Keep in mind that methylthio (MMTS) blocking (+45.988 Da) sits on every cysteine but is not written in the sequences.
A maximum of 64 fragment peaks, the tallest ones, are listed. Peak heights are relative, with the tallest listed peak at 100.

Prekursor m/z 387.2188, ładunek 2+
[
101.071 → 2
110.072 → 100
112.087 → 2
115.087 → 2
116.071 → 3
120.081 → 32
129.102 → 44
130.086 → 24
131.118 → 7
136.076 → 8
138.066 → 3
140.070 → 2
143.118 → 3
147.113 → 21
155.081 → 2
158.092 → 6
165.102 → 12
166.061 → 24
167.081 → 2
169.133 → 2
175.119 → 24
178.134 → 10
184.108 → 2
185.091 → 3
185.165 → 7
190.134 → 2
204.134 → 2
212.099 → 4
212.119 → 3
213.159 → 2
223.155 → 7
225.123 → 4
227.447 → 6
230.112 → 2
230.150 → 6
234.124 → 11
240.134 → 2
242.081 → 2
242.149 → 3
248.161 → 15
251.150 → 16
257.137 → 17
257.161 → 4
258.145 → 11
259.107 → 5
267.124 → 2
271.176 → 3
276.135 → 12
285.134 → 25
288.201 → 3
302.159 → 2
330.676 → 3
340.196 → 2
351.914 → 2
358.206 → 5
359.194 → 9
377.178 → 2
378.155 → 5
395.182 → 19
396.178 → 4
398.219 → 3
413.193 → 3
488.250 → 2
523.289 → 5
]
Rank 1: HITFAGK
Chance of being right: 0.65
Could also be: -
Observed mass: 772.423 Da
Annotation: 110.072 is immonium H, 120.081 is immonium F, 129.102 is y_1-H2O, 130.086 is y_1-NH3, 147.113 is y_1, 204.134 is y_2, 223.155 is a_2, 251.150 is b_2, 257.161 is y_3-H2O, 258.145 is y_3-NH3, 276.135 is int. FAG, 523.289 is y_5

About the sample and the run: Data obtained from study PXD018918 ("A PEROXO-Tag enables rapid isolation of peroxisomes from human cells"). The analysed material came from Homo sapiens. Conditions of this sample: strain: HEK293T; material: whole-cell lysate; extract: none (whole-cell digest); pool: Control-PEROXO and HA-PEROXO cells combined, high pH fractionated. Cleavage enzyme: trypsin. Measured on Q Exactive HF-X.